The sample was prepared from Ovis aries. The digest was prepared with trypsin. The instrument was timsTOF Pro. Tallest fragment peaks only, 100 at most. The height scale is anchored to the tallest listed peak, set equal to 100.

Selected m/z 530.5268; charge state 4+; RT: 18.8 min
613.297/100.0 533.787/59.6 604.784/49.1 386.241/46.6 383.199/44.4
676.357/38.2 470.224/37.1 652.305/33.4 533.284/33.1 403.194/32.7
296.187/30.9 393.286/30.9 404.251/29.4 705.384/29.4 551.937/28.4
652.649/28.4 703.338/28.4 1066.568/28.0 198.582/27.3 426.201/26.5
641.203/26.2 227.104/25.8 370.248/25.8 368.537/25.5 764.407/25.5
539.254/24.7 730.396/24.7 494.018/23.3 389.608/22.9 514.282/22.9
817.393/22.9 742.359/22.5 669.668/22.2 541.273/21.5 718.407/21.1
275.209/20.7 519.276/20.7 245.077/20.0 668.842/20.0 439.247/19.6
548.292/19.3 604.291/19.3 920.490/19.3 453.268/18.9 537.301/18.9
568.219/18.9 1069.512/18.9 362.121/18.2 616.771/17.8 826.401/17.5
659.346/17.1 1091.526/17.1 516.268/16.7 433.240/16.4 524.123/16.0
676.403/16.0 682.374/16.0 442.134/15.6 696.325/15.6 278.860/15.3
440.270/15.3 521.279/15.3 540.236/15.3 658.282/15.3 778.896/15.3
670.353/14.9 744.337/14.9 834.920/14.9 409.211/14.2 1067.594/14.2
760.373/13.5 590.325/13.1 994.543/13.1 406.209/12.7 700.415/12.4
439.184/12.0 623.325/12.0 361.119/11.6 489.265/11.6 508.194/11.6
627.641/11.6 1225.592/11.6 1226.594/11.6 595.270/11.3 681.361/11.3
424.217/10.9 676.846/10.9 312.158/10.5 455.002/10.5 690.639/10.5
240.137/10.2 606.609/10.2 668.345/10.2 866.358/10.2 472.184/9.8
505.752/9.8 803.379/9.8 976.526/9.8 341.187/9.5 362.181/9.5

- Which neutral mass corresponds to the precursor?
  Multiplying (m/z − 1.00728) by 4 gives a neutral mass of 2118.078 Da.

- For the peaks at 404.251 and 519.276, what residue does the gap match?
  For a gap of 115.025, the match is aspartate (D), with residue mass 115.027.

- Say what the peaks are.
  y6 3+ (240.137), y2 (275.209), internal-C[Carbamidomethyl]AE (361.119), y3-H2O (386.241), y3 (404.251), y7 2+ (433.240), internal-PEPD (439.184), y4 (519.276), y9 2+ (533.284), y5 (590.325), y10-H2O 2+ (604.291), y10-NH3 2+ (604.784), y10 2+ (613.297), internal-PDTLC[Carbamidomethyl]A (658.282), y6 (718.407), y14-H2O 2+ (817.393), y14 2+ (826.401), y8-H2O (976.526), y10 (1225.592), y10 isotope (1226.594)

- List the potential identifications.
  LKPEPDTLC[Carbamidomethyl]AEFKADEKK - 0.99

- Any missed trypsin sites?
  The peptide has 2, after K13 and K17.

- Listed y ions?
  y2, y3, y4, y5, y6, y7, y9, y10 and y14.